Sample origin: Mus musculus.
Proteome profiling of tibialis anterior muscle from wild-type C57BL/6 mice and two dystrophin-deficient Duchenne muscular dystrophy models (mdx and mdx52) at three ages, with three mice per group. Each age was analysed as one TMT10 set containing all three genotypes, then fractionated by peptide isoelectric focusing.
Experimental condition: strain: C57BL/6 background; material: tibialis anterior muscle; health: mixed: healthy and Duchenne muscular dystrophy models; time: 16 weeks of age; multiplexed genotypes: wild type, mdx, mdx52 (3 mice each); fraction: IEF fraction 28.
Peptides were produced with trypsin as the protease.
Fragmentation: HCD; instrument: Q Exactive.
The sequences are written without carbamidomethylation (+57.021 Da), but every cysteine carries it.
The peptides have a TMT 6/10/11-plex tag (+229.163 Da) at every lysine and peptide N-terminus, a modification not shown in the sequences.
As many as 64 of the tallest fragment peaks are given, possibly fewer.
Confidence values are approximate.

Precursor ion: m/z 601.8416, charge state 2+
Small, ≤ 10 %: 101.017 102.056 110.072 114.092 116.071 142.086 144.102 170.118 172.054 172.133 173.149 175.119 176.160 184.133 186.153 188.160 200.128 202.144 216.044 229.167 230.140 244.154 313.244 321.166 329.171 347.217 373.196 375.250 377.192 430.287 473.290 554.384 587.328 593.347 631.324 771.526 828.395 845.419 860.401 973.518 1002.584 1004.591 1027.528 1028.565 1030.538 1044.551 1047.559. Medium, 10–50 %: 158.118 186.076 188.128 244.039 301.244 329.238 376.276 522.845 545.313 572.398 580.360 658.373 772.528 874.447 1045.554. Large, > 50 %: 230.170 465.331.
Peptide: VTDAD(-18.01)NK
How sure: 40%
Annotated peaks:
| m/z | ion |
|---|---|
| 230.170 | tag ion |
| 376.276 | y1 |
| 545.313 | b3 |
| 329.238 | b1 |
| 658.373 | y4 |
| 874.447 | y6 |
| 301.244 | a1 |
| 473.290 | y2-17 |
| 430.287 | b2 |